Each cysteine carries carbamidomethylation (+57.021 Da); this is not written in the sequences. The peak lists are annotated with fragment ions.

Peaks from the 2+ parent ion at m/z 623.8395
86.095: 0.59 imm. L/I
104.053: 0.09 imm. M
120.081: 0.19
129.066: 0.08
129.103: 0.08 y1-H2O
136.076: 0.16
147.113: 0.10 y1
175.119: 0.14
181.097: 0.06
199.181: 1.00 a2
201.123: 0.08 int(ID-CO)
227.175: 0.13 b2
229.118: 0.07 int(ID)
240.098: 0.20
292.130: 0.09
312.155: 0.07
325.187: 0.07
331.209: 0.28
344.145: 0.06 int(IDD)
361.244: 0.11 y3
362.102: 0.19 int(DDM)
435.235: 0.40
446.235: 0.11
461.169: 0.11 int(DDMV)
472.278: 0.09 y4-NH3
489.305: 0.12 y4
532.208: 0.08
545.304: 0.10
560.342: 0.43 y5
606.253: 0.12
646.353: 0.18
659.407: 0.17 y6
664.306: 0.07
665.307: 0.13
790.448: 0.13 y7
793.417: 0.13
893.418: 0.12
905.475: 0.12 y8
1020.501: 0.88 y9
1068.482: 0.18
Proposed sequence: LIDDMVAQTLK (confident)
Molecular formula: C54H95N13O18S | Share of listed intensity explained: 61% | Neutral mass: 1245.664 Da | Residues the ladder does not order: T9-L10

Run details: Sample species: Schistosoma mansoni. The sample: material: esophageal fragment; time: adult, 45 days after mouse infection. Digestion: trypsin.